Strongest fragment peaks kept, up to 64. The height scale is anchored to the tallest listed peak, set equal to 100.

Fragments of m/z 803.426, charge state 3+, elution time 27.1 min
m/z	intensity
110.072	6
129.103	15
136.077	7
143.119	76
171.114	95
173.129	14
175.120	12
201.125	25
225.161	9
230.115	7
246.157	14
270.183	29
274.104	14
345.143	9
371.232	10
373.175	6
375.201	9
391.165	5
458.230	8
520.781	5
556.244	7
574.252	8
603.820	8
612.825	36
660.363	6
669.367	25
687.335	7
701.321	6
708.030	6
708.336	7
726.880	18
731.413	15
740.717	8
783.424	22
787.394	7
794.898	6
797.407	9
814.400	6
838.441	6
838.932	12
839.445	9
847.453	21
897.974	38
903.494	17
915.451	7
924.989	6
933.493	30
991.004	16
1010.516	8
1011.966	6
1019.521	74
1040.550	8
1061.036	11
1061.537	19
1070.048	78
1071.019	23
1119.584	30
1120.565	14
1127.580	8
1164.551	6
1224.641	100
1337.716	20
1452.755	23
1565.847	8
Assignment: AVVTGDATQIDLPSHTASGLVEAR 99%
PTMs: none
Molecular formula: C102H170N30O37
Calculated monoisotopic mass: 2407.2343 Da
Bonds covered: 18 of 23
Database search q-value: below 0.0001
Observed mass: 2407.256 Da
Explained peaks:
1224.641	y12
171.114	b2
1070.048	y21^2+
143.119	a2
1019.521	y20^2+
897.974	y17^2+
612.825	y12^2+
933.493	y18^2+
1119.584	y22^2+
270.183	b3
669.367	y13^2+
201.125	internal-VT
1452.755	y14
783.424	y15^2+
847.453	y16^2+
1337.716	y13
1061.537	y21-17^2+
726.880	y14^2+
903.494	y9
991.004	y19^2+
731.413	y7
246.157	y2
173.129	internal-VT-28
274.104	internal-TGD
838.932	y16-17^2+
175.120	y1
1061.036	y21-18^2+
371.232	b4
345.143	internal-TGDA
375.201	y3
1010.516	y20-18^2+
603.820	y12-18^2+
1040.550	y10
458.230	internal-TQID
1565.847	y15
1127.580	y11
230.115	internal-TQ
838.441	y16-18^2+
373.175	internal-VTGD
794.898	b16-18^2+
924.989	y18-17^2+
110.072	immonium H
660.363	y13-18^2+
520.781	y10^2+

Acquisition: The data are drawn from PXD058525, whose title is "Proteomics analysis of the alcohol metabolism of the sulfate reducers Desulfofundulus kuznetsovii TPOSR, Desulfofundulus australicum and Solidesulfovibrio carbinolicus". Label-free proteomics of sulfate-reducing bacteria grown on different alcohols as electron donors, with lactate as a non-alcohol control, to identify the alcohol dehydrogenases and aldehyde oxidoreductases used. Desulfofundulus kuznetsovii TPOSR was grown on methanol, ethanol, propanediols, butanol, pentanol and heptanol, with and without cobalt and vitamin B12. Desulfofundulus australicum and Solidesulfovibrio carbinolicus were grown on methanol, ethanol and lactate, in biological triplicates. Experimental condition: material: cells; genotype: wild type; treatment: electron donor: methanol; dose: 20 mM; medium: sulfate basal medium with cobalt and vitamin B12; time: mid-exponential phase. The protease here was trypsin. The peptide ions were fragmented by HCD; the mass spectrometer was Orbitrap Exploris 480.